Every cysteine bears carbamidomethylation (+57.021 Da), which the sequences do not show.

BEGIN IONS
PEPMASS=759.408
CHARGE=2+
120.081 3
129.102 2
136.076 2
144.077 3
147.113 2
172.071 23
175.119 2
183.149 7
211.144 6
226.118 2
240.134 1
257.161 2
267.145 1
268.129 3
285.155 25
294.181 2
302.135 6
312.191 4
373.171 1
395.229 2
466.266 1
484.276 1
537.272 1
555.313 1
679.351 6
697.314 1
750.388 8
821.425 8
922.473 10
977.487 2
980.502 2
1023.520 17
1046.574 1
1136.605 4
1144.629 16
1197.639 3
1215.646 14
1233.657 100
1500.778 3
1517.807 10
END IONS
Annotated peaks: 175.119 is y1 +R | 537.272 is y4 +NFT | 679.351 is y6 +AA | 750.388 is y7 +A | 821.425 is y8 +A | 922.473 is y9 +T | 1023.520 is y10 +T | 1136.605 is y11 +L | 1233.657 is y12 +P | 172.071 is b2 +NG | 285.155 is b3 +I | 1215.646 is y12-H2O | 267.145 is b3-H2O | 268.129 is b3-NH3 | 144.077 is a2 | 257.161 is a3 | 1517.807 is precursor | 183.149 is IP-CO internal | 211.144 is IP internal | 294.181 is PLT-H2O internal | 312.191 is PLT internal | 484.276 is PLTTA internal | 555.313 is PLTTAA internal | 120.081 is imm. F
Call: NGIPLTTAAAANFTR
Match confidence: very high
Elemental formula: C66H108N20O21; Calculated mass: 1516.7998 Da; Explained intensity: 85%; Precursor neutral mass: 1516.801 Da; Residues whose order the peaks leave open: N1-G2, N12-T14

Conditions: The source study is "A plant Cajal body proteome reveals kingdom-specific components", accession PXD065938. Source species: Nicotiana benthamiana. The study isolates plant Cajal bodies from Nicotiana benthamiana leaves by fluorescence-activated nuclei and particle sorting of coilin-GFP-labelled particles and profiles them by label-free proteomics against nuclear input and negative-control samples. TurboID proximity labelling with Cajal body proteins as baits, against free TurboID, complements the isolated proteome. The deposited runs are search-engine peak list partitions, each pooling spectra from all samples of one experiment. Cleaved with trypsin. Note that fragments of known charge are reported as if singly charged.